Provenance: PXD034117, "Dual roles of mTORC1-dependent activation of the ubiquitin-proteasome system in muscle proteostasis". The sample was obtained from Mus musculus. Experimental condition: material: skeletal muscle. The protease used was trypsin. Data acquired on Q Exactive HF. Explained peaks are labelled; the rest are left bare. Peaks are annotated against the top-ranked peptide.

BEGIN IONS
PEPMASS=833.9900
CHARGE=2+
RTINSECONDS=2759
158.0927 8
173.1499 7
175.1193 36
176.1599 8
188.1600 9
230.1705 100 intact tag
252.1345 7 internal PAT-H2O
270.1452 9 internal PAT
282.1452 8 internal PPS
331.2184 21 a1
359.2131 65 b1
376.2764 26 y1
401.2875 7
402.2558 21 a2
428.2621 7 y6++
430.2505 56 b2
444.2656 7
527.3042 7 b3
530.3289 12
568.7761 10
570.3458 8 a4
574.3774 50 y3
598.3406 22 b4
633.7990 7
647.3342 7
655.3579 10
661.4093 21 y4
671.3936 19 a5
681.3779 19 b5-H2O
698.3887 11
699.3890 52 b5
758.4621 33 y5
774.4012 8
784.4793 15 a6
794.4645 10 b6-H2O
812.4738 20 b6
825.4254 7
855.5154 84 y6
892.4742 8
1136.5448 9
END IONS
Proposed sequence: (tmt)-EAPATLPPSPTK(tmt)
Conf.: strong, 90%
Modified residues: a TMT 6/10/11-plex tag on the N-terminus and a TMT 6/10/11-plex tag on K12
Chemical formula: C70[13C]8H129N15[15N]2O22
Theoretical neutral mass: 1665.9707 Da
Precursor mass error: -3.2 ppm
Share of listed intensity explained: 80%
Bond coverage: 10 of 11
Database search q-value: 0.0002
Precursor neutral mass: 1665.965 Da
Order not fixed by the main ion series: P10-T11